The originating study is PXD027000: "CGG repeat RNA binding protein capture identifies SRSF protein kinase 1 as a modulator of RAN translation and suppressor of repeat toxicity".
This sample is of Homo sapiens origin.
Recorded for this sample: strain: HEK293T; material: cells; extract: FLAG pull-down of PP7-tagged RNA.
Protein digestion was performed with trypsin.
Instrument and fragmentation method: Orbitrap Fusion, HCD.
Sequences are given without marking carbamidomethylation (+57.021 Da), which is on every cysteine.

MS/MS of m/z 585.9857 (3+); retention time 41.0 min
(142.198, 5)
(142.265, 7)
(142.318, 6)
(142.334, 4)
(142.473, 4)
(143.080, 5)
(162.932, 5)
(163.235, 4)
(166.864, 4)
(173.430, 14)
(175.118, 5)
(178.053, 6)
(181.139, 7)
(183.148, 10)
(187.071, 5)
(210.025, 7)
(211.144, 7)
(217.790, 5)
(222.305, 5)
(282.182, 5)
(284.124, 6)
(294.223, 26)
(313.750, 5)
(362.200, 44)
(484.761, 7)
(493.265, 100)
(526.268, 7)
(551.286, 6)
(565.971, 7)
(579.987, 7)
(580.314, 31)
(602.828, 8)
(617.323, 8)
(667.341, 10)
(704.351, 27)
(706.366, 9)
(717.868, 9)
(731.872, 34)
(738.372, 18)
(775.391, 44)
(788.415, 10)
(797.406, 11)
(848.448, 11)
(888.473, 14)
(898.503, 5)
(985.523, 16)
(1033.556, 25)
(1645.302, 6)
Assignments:
181.139: y1+ +R[Label:13C(6)]
294.223: y2+ +L
738.372: y6+
1033.556: y8+ +YK[Label:2H(4)]
797.406: y13++
362.200: b6++
602.828: b10++
667.341: b11++ +E
731.872: b12++ +E
788.415: b13++ +L
706.366: b6-NH3+
579.987: parent-H2O+++
580.314: parent-NH3+++
Peptide: R[Label:13C(6)]GER[Label:13C(6)]PDYK[Label:2H(4)]GEEELR[Label:13C(6)] (confidence 99%)
Modifications: a heavy SILAC label on R1, a heavy SILAC label on R4, a SILAC label on K8 and a heavy SILAC label on R14
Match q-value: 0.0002
Protein: Serine/arginine repetitive matrix protein 2 (SRRM2, Q9UQ35)
Organism: Homo sapiens
Measured neutral mass: 1754.935 Da
Order taken from the database: G2-D6, Y7-K8, G9-E10